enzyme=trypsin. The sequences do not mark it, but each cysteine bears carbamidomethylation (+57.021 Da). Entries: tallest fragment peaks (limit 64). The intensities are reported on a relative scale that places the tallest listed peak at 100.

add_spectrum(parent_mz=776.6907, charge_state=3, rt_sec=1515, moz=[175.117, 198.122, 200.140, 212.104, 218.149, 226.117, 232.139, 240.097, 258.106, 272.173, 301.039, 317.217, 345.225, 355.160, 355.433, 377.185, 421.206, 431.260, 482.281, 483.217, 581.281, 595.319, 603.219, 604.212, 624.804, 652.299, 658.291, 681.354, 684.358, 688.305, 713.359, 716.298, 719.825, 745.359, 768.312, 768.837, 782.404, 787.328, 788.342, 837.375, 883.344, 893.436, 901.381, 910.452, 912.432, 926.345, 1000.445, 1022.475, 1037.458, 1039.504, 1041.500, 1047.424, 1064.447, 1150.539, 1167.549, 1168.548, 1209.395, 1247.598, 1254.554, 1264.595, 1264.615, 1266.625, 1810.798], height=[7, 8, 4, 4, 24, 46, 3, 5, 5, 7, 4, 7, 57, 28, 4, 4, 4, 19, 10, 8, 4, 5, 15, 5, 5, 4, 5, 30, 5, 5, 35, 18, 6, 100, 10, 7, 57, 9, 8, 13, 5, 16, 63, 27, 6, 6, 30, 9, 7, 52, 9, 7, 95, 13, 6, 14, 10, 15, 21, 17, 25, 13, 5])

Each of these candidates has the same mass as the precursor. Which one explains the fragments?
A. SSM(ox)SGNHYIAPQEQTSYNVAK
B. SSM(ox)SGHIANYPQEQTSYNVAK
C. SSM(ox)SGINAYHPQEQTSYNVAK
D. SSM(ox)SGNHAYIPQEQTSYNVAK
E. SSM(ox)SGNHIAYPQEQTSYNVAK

Answer: B
Number of matched b and y ions: 10 for A, 14 for B, 10 for C, 10 for D and 11 for E.

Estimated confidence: 95%
What each peak is:
int(PQ-CO)	198.122
y2-H2O	200.140
y2	218.149
int(PQ)	226.117
b3-CH4SO	258.106
y3	317.217
int(PQE)	355.160
y4	431.260
int(PQEQ)	483.217
b6	603.219
b7-CH4SO	652.299
y6	681.354
a7	688.305
b7	716.298
y7	782.404
b8	787.328
y8-NH3	893.436
b9	901.381
y8	910.452
b10-CH4SO	1000.445
y9-NH3	1022.475
y9	1039.504
b10-NH3	1047.424
b10	1064.447
y10-NH3	1150.539
y10	1167.549
y11-NH3	1247.598
y11	1264.615